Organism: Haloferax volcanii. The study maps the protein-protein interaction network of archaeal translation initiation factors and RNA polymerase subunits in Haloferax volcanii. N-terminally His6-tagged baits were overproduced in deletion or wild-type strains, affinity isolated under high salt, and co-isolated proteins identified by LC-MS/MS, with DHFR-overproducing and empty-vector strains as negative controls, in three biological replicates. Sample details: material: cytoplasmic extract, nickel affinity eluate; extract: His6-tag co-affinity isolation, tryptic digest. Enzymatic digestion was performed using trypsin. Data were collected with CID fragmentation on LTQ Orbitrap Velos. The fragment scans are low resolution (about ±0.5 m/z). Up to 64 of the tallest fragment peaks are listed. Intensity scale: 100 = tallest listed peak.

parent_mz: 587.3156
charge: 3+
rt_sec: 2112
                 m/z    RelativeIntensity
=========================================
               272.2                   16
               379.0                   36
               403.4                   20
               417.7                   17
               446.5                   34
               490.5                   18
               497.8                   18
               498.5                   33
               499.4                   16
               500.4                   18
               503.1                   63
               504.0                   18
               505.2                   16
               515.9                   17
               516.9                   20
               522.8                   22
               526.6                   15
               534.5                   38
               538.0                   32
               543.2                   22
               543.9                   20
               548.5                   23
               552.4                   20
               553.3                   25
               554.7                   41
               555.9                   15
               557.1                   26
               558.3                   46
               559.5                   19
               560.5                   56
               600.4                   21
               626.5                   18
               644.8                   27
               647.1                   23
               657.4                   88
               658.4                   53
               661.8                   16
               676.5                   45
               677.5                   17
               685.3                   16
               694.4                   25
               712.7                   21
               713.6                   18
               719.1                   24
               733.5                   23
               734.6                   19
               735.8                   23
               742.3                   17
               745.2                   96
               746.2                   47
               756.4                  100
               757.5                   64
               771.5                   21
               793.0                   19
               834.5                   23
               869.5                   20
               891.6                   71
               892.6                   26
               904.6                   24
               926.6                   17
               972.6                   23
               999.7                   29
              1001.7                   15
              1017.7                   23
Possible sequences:
1. RN(deam)GGDGVVLGTGSVSGAKK | probable
Modified residues: deamidation on N2
Molecular formula: C72H126N24O27
Explained intensity: 41%
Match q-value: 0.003
Precursor neutral mass: 1758.925 Da
Marked peaks: 272.2 -> b2+; 379.0 -> b8++; 403.4 -> y4+; 446.5 -> y10++; 503.1 -> y11++; 552.4 -> y12++; 558.3 -> b6+; 559.5 -> b6+ isotope; 657.4 -> b7+; 676.5 -> y7+; 677.5 -> y7+ isotope; 733.5 -> y8+; 745.2 -> y17++; 756.4 -> b8+; 834.5 -> y9+; 869.5 -> b9+; 891.6 -> y10+; 892.6 -> y10+ isotope; 926.6 -> b10+